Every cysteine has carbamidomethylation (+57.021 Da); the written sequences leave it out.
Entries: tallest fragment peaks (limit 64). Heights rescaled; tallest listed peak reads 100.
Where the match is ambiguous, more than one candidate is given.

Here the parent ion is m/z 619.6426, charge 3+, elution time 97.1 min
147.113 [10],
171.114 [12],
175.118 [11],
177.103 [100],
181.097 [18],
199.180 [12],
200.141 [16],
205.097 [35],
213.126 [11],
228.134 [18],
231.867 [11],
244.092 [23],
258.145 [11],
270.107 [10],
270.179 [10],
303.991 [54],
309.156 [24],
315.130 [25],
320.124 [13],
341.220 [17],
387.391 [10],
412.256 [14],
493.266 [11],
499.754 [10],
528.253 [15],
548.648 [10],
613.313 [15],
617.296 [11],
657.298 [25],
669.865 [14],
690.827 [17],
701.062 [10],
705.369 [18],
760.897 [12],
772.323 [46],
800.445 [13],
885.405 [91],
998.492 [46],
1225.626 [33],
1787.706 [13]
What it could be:
#1 GFDQAINLILDESHER [99%]
Elemental formula: C80H125N23O28 | Monoisotopic mass: 1855.9064 Da | Share of listed intensity explained: 68% | From protein: U6 snRNA-associated Sm-like protein LSm8 (lsm8, E7EZ02) | Residues: 29-44 | Taxon: Danio rerio | Residues the ladder does not order: G1-F2, N7-L8, S13-E15
Assigned peaks:
ion	m/z
y1	175.118
a2	177.103
int(IN-CO)	200.141
b2	205.097
int(IN)	228.134
int(DQ)	244.092
int(DQA)	315.130
b3	320.124
int(INL)	341.220
int(AINL)	412.256
y8 2+	499.754
y4	528.253
y10 2+	613.313
y5	657.298
y11 2+	669.865
y12 2+	705.369
y13-NH3 2+	760.897
y6	772.323
y7	885.405
y8	998.492
y10	1225.626

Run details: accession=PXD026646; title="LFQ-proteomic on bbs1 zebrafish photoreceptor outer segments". organism=Danio rerio. Recorded for this sample: material: photoreceptor outer segments (retina); genotype: bbs1 knockout; time: adult, 5 months; extract: sucrose gradient enriched outer segments. Protein digestion was performed with trypsin. Run on Q Exactive HF, fragmented with HCD.